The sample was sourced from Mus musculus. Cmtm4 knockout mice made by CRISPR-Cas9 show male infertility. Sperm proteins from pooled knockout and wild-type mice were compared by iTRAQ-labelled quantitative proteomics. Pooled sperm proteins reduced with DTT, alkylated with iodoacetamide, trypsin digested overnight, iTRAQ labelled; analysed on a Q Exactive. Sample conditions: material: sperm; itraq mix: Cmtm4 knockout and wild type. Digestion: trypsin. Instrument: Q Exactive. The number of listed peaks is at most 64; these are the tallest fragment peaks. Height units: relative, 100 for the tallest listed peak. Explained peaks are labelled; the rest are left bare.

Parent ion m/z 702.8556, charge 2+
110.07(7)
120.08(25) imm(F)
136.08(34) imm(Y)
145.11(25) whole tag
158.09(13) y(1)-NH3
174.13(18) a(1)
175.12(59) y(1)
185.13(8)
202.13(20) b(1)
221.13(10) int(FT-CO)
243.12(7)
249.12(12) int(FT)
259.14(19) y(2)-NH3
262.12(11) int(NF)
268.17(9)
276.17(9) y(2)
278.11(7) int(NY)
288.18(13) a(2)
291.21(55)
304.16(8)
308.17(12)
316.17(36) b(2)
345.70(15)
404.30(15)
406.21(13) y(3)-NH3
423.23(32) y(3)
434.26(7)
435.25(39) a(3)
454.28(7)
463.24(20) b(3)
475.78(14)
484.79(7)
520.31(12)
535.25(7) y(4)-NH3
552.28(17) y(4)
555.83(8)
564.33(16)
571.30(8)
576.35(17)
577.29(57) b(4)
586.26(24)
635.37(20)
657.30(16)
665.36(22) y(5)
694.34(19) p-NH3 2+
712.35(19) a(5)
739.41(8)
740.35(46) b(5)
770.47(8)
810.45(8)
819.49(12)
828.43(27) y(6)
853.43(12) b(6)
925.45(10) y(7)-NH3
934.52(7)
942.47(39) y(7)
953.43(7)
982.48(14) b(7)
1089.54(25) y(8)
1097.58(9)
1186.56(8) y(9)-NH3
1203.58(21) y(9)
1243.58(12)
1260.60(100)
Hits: {"[iTRAQ4plex]-GNFNYIEFTR": "99%"}
Formula: C62[13C]3H93N16[15N]O18
Calculated monoisotopic mass: 1403.6955 Da
Share of listed intensity explained: 62%
Cleavages seen: 9 of 9
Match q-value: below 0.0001
Neutral mass: 1403.697 Da
Order taken from the database: none